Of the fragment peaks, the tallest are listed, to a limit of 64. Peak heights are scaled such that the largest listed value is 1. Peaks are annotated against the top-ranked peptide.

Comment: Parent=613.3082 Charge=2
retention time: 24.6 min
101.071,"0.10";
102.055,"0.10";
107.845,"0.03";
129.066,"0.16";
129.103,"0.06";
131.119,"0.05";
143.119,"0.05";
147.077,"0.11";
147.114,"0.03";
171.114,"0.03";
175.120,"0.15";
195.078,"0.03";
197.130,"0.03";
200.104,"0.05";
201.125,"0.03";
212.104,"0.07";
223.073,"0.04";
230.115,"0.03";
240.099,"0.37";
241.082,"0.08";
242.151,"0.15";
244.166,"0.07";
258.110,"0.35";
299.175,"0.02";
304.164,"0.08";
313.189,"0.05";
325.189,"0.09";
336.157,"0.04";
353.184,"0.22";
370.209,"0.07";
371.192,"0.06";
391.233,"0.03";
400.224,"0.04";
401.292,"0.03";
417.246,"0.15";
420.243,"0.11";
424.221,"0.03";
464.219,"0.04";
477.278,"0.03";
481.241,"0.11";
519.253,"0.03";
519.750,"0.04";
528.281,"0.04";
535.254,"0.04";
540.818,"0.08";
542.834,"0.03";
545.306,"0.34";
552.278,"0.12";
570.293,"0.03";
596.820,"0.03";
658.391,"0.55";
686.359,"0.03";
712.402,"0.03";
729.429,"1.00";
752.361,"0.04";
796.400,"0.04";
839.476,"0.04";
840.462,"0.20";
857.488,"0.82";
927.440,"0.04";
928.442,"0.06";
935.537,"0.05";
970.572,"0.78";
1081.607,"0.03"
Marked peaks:
  147.11 y1+
  244.17 y2+
  391.23 y3+
  796.40 y6+
  927.44 y7+
  464.22 y7++
  171.11 b2+
  299.18 b3+
  129.10 y1-H2O+
  143.12 a2+
  101.07 imm. Q
Putative peptide: VAQMNQYFPK
Match probability: 0.90
Modified residues: none | Elemental formula: C56H84N14O15S | Theoretical neutral mass: 1224.5961 Da | Bonds covered: 6 of 9 | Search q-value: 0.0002 | Protein match: Quinone-modifying oxidoreductase subunit QmoA (SAMN02745219_03059, A0A1M6L541) | Residues: 42-51 | Measured neutral mass: 1224.602 Da | Order not fixed by the main ion series: V1-A2, N5-Y7

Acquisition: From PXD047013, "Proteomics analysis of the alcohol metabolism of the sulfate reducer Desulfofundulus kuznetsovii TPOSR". Organism(s): Desulfofundulus sp. TPOSR. Experimental condition: strain: TPOSR (DSM 110707); genome: GCF_011393055.1; material: cells; treatment: lactate (20 mM) as electron donor; time: mid-exponential phase. The enzyme used for digestion was trypsin. Tandem mass spectra were obtained on Orbitrap Exploris 480 by means of HCD fragmentation.